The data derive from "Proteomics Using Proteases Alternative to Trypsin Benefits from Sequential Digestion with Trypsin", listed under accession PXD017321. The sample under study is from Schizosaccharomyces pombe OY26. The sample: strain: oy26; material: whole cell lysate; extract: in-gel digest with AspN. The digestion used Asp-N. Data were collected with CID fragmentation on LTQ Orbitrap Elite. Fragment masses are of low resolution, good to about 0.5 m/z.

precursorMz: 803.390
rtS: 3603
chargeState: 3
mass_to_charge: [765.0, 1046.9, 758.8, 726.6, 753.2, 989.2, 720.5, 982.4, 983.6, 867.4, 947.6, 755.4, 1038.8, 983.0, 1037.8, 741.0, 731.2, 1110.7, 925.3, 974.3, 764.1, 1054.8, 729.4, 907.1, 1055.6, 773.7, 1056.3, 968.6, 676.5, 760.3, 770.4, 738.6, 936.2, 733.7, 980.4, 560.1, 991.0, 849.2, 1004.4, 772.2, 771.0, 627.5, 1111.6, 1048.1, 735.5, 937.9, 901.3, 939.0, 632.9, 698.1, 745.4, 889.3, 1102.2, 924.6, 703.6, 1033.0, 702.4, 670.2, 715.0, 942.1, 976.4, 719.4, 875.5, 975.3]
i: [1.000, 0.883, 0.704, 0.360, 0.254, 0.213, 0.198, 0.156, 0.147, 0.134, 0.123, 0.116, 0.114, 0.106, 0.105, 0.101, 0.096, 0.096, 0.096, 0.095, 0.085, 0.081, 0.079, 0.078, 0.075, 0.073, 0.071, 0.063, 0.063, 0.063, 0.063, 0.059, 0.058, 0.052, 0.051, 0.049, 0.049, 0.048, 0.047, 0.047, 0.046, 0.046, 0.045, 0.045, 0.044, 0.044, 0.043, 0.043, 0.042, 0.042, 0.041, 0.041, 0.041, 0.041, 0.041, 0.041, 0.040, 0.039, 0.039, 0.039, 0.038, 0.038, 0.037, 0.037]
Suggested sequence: DKPRGFGFVNYANHEC(+57.02)AQKAV
Confidence in the match: 90%
Modifications: carbamidomethylation on C16
Molecular formula: C106H158N32O31S
Calculated monoisotopic mass: 2407.1491 Da
Intensity explained: 20%
Source protein: Polyadenylate-binding protein, cytoplasmic and nuclear (pab1, P31209)
Order not fixed by the main ion series: D1-V9, N10-E15, C16-A17, A20-V21
Marked peaks: y6 676.5, b9 1004.4, b15^2 867.4, b17^2 982.4, b18^2 1046.9, b19^2 1110.7, b19^3 741.0